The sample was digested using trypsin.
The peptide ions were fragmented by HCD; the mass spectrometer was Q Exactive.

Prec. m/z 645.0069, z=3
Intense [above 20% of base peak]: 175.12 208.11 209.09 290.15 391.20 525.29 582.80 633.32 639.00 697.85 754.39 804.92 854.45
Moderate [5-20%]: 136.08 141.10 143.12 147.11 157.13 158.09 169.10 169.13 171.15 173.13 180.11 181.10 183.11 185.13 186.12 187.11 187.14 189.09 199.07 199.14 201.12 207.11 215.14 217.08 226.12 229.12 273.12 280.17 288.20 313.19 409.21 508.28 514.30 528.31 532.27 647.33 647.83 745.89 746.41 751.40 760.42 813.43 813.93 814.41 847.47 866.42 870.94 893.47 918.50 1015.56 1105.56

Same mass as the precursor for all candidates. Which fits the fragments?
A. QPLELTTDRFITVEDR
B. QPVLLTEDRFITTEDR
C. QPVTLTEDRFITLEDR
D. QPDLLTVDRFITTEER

QPVTLTEDRFITLEDR, candidate C.

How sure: 0.99
Interpreted peaks:
parent-H2O^3 639.00
y11^2 697.85
y1 175.12
b2-H2O 208.11
y13^2 804.92
y2 290.15
y14^2 854.45
y12^2 754.39
y8^2 525.29
y9^2 582.80
b2-NH3 209.09
y5 633.32
internal VT 201.12
internal VT-H2O 183.11
internal TL-CO 187.14
internal VT-CO 173.13
b4-NH3 409.21
internal TL 215.14
y10^2 13C 647.83
y10^2 647.33
y7 893.47
y6 746.41
b14-H2O^2 13C 813.93
b15-H2O^2 870.94
b14-H2O^2 813.43
y2-NH3 273.12
y1-NH3 158.09
y4 532.27
b2 226.12
b7-H2O 751.40